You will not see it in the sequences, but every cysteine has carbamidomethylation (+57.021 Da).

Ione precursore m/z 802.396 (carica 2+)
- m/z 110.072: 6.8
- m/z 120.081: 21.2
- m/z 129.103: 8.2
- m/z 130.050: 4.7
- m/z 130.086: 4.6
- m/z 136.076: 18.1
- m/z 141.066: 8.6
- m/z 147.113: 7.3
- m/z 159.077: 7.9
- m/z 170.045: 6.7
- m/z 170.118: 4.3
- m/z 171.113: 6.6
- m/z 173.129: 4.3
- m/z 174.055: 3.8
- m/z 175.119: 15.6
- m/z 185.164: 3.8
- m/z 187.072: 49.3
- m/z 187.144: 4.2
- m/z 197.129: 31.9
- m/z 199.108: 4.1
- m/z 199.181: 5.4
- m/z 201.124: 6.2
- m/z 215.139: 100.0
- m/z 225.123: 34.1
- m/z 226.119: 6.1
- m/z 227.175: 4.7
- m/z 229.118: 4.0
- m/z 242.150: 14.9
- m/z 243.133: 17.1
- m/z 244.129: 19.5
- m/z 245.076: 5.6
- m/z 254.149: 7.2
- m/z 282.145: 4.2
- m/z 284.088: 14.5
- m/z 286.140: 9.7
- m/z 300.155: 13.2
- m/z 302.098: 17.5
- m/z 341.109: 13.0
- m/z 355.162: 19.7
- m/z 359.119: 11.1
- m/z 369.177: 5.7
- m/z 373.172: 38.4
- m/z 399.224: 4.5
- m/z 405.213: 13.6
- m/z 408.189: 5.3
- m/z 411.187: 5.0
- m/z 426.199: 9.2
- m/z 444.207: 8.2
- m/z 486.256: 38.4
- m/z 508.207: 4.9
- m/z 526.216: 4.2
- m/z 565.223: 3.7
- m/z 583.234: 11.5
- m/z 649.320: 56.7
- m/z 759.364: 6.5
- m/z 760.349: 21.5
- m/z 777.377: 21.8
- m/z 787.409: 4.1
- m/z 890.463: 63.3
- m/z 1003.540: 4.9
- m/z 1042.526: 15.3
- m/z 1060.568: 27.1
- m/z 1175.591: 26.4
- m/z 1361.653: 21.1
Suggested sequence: ELGEDGILQYLEN(-nh3)K
Probability correct: 75%
Close rivals: none of these, probability 25%
Precursor neutral mass: 1602.777 Da
What each peak is:
* 129.103 = y1-H2O
* 130.086 = y1-NH3
* 136.076 = immonium Y
* 147.113 = y1
* 159.077 = GE-CO internal
* 171.113 = LG internal
* 187.072 = GE internal
* 199.181 = IL-CO internal
* 215.139 = a2
* 225.123 = b2-H2O
* 226.119 = y2-H2O
* 227.175 = IL internal
* 242.150 = LQ internal
* 243.133 = b2
* 244.129 = y2
* 245.076 = ED internal
* 282.145 = b3-H2O
* 284.088 = GED-H2O internal
* 286.140 = DGI internal
* 300.155 = b3
* 302.098 = GED internal
* 355.162 = y3-H2O
* 359.119 = GEDG internal
* 373.172 = y3
* 399.224 = DGIL internal
* 405.213 = LQY internal
* 411.187 = b4-H2O
* 486.256 = y4
* 526.216 = b5-H2O
* 583.234 = b6-H2O
* 649.320 = y5
* 759.364 = y6-H2O
* 760.349 = y6-NH3
* 777.377 = y6
* 890.463 = y7
* 1003.540 = y8
* 1060.568 = y9
* 1175.591 = y10
* 1361.653 = y12

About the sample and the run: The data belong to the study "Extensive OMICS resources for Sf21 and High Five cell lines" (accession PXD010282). The study's record names Spodoptera frugiperda and Trichoplusia ni. Digestion of the proteins employed trypsin. Fragment m/z values are singly charged equivalents where a charge could be assigned, and as recorded otherwise.